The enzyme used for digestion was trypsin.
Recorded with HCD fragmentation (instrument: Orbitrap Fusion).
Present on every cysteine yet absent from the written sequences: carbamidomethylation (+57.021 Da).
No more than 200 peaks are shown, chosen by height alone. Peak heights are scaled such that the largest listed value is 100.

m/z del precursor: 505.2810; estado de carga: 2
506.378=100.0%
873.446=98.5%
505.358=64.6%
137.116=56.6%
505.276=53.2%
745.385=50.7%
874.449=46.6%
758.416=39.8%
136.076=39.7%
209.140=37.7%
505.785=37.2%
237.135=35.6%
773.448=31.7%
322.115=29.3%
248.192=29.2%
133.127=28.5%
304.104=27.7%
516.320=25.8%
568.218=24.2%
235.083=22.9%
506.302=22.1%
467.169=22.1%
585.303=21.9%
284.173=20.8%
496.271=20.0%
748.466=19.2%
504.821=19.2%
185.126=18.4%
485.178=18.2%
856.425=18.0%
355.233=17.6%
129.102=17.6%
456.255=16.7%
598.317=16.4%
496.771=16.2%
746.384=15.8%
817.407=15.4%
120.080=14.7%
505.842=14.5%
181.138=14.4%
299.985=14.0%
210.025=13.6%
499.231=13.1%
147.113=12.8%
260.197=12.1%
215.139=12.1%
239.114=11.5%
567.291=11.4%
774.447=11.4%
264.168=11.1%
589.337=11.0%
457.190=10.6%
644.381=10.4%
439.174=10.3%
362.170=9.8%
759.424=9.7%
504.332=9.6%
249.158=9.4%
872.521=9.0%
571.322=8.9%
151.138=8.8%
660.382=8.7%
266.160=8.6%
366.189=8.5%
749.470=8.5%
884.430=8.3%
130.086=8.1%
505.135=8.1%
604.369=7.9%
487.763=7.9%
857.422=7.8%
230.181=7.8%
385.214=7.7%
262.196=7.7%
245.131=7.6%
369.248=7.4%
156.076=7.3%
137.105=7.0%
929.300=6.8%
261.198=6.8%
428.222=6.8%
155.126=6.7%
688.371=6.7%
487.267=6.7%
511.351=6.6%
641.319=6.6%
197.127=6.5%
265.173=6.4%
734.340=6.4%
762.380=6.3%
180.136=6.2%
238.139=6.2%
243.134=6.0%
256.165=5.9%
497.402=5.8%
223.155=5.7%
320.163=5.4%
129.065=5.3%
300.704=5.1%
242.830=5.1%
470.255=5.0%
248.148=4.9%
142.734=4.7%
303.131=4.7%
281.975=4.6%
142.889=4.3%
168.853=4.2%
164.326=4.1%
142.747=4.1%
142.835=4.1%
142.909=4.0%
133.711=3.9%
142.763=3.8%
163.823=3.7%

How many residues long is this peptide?
Residues: 8.

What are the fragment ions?
ion	m/z
y1 +R(+10)	185.126
y2 +A	256.165
y3 +L	369.248
y4 +F	516.320
y5 +Q	644.381
y6 +N	758.416
y7 +D	873.446
b3 +K(+8)DN	366.189
b5 +QF	641.319
y7-NH3	856.425
y7-H2O++	428.222
b4-NH3++	239.114
prec-H2O++	496.271
Imm-F	120.080
prec-H2O++ isotope	496.771
y6 isotope	759.424
y7-NH3 isotope	857.422
y7 isotope	874.449

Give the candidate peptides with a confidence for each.
1. K(+8)DNQFLAR(+10) (99%)